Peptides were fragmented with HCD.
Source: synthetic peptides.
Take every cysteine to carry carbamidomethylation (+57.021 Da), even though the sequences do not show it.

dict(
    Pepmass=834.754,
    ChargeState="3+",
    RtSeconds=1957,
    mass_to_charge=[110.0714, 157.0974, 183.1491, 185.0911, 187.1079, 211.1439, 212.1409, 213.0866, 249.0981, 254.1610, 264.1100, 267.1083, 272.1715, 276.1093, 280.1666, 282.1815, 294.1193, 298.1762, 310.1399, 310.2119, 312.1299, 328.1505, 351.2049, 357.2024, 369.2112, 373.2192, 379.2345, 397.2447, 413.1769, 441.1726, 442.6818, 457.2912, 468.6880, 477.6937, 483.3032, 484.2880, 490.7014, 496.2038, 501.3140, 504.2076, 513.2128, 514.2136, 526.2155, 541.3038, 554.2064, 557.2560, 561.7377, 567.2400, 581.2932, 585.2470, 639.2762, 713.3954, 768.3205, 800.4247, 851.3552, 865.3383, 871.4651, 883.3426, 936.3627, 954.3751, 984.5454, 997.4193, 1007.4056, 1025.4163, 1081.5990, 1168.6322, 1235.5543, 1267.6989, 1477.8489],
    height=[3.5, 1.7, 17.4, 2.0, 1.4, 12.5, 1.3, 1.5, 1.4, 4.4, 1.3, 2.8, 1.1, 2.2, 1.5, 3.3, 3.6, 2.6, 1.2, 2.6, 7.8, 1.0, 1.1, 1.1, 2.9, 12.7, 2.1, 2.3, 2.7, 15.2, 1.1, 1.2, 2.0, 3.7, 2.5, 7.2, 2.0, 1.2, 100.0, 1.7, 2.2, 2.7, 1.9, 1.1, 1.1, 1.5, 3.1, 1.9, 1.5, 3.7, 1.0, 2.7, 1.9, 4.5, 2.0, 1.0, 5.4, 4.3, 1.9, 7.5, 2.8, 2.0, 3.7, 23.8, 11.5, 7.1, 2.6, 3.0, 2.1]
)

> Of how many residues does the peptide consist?
24 amino acid residues.

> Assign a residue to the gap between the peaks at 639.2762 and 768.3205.
Here the gap is 129.0443, a match for glutamate (E) with its residue mass of 129.0426.

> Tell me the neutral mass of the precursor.
It comes to 2501.240 Da, via (m/z − 1.00728) × 3.

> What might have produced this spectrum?
1. SSHEPTEDAAPIVSPLASPDPRTK 99%

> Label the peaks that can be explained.
110.0714: imm H, 157.0974: internal SP-CO, 183.1491: internal PI-CO, 185.0911: internal SP, 187.1079: internal VS, 211.1439: internal PI, 213.0866: internal PD, 249.0981: internal HE-H2O, 254.1610: internal PR, 267.1083: internal HE, 280.1666: internal SPL-H2O, 282.1815: internal API, 294.1193: b3-H2O, 298.1762: internal SPL, 310.1399: internal PDP, 310.2119: internal PIV, 312.1299: b3, 328.1505: internal EPT, 357.2024: y6^2, 369.2112: internal SPLA, 397.2447: internal PIVS, 413.1769: a4, 441.1726: b4, 468.6880: b9-H2O^2, 477.6937: b9^2, 483.3032: y4-H2O, 484.2880: y4-NH3, 501.3140: y4, 504.2076: b10-H2O^2, 513.2128: b10^2, 514.2136: internal PTEDA, 541.3038: y10^2, 561.7377: b11^2, 581.2932: internal PLASPD, 585.2470: internal PTEDAA, 639.2762: b6, 713.3954: y6, 768.3205: b7, 800.4247: y7, 865.3383: b8-H2O, 871.4651: y8, 883.3426: b8, 936.3627: b9-H2O, 954.3751: b9, 984.5454: y9, 997.4193: a10, 1007.4056: b10-H2O, 1025.4163: b10, 1081.5990: y10, 1168.6322: y11, 1235.5543: b12, 1267.6989: y12, 1477.8489: y14

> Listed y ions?
y4, y6, y7, y8, y9, y10, y11, y12 and y14.

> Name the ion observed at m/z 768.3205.
Peak m/z 768.3205 -> b7: the first 7 residues (SSHEPTE), charge 1+.

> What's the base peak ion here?
The ion at m/z 501.3140 is y4, corresponding to the last 4 residues (PRTK), charge 1+.

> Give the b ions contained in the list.
b3, b4, b6, b7, b8, b9, b10, b11 and b12.